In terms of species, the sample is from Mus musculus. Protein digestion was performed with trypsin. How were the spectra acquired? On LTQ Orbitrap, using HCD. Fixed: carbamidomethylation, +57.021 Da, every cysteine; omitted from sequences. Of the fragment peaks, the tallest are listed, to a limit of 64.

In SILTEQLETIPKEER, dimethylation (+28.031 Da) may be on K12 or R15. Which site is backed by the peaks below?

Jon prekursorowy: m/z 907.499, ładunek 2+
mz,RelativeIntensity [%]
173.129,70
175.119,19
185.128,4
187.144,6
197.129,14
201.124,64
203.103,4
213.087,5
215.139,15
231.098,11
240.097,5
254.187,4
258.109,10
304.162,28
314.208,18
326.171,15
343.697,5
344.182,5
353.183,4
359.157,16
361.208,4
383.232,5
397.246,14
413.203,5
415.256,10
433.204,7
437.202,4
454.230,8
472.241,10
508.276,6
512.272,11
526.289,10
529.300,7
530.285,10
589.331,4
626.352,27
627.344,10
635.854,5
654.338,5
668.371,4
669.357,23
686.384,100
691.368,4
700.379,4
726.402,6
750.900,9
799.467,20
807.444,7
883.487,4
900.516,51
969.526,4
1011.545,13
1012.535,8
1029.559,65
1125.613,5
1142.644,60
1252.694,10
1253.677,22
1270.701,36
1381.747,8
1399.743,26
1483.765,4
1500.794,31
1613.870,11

When tested against y1 at 175.119, y2 at 304.162 and y3 at 433.204, the placement at K12 holds and the placement at R15 does not. The modification is located at K12, i.e. SILTEQLETIPK[+28.0313]EER.

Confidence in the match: good
Annotated peaks: {"173.129": "a2", "175.119": "y1", "187.144": "int(LT-CO)", "197.129": "int(LT-H2O)", "201.124": "b2", "203.103": "int(TE-CO)", "213.087": "int(TE-H2O)", "215.139": "int(LT)", "231.098": "int(TE)", "240.097": "int(EQ-H2O)", "254.187": "int(PK[+28.0313])", "258.109": "int(EQ)", "304.162": "y2", "314.208": "b3", "326.171": "int(LTE-H2O)", "344.182": "int(LTE)", "359.157": "int(TEQ)", "383.232": "int(PK[+28.0313]E)", "397.246": "b4-H2O", "415.256": "b4", "433.204": "y3", "472.241": "int(LTEQ)", "512.272": "int(PK[+28.0313]EE)", "526.289": "b5-H2O", "589.331": "y4", "627.344": "y10-NH3++", "635.854": "y10++", "668.371": "y5-H2O", "669.357": "y5-NH3", "686.384": "y5", "691.368": "y11-H2O++", "700.379": "y11++", "750.900": "y12++", "799.467": "y6", "807.444": "y13++", "883.487": "y7-NH3", "900.516": "y7", "1011.545": "y8-H2O", "1012.535": "y8-NH3", "1029.559": "y8", "1125.613": "y9-NH3", "1142.644": "y9", "1252.694": "y10-H2O", "1253.677": "y10-NH3", "1270.701": "y10", "1399.743": "y11", "1483.765": "y12-NH3", "1500.794": "y12", "1613.870": "y13"}